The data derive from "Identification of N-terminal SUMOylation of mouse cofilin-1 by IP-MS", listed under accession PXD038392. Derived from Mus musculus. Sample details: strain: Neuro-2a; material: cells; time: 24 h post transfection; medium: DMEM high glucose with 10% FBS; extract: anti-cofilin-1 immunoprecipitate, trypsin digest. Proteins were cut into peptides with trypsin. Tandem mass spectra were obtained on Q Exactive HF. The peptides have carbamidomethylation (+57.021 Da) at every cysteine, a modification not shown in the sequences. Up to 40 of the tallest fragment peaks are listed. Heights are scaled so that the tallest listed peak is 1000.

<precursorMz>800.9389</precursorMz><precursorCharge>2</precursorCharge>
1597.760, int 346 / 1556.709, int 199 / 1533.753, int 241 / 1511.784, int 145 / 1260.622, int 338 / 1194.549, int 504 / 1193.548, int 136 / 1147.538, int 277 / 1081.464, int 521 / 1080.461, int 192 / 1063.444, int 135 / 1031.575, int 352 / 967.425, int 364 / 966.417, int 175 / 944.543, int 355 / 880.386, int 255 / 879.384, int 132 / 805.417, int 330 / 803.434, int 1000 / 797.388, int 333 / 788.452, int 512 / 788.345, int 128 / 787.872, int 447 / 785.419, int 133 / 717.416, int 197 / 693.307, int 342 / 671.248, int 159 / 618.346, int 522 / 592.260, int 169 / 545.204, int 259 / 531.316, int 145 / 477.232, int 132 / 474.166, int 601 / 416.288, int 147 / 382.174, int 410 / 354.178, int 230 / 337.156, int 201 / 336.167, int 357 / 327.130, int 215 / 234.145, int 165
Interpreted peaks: y10 1147.538, y11 +I 1260.622
Shortlist: {"LKVIGQDSSEIHFK": "60%"}
Neutral mass: 1599.863 Da